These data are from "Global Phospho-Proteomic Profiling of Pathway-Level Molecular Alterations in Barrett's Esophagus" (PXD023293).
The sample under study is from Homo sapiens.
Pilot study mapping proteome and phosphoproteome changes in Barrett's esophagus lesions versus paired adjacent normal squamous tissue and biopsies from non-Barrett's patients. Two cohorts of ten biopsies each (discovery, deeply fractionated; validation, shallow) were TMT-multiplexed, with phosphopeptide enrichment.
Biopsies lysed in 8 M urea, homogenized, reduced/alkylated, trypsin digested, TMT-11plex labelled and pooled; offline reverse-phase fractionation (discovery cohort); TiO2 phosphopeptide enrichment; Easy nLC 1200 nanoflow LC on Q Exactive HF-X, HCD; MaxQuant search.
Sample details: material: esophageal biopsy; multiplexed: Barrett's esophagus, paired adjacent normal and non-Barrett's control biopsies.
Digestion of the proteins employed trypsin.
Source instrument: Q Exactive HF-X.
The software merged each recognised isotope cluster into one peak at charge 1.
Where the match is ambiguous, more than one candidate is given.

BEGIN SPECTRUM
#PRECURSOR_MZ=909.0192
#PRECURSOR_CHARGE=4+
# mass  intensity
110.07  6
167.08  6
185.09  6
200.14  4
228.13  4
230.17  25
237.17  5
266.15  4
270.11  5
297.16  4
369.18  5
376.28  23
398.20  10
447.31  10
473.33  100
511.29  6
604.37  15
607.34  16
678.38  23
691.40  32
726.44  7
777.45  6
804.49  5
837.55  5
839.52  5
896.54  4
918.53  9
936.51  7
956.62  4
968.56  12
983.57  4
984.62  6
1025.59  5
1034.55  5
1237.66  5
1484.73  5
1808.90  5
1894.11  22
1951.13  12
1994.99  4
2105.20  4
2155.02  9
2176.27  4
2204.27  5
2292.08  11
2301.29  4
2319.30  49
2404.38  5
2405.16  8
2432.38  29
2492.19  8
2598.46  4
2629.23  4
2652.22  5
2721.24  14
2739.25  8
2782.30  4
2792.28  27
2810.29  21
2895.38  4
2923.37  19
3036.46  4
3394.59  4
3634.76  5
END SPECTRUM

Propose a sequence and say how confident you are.
GPDVK(+229.16)LEGPDVSLK(+229.16)GPGVDLPSVNLSMPK(+229.16)
Estimated probability: 0.99

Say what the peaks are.
y1 = 376.28, y2 = 473.33, y2++ = 237.17, y3 = 604.37, y4 = 691.40, y5 = 804.49, y6 = 918.53, b3 = 270.11, b4 = 369.18, b5 = 726.44, b6 = 839.52, b7 = 968.56, b8 = 1025.59, b10 = 1237.66, b14 = 1894.11, b15 = 1951.13, b17 = 2105.20, b18 = 2204.27, b19 = 2319.30, b20 = 2432.38, b19-H2O = 2301.29, b22-H2O = 2598.46, a18 = 2176.27, a20 = 2404.38, internal PS-H2O = 167.08, internal PS = 185.09, internal NL-CO = 200.14, internal NL = 228.13, internal PSVN = 398.20, internal PSVNL = 511.29, tag ion = 230.17

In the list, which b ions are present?
b3, b4, b5, b6, b7, b8, b10, b14, b15, b17, b18, b19 and b20.

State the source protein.
Neuroblast differentiation-associated protein AHNAK (AHNAK, Q09666), residues 5268 to 5296.

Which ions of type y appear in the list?
y1, y2, y3, y4, y5 and y6.

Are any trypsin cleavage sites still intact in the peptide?
The chain stayed uncut after K5 and K14, which makes 2.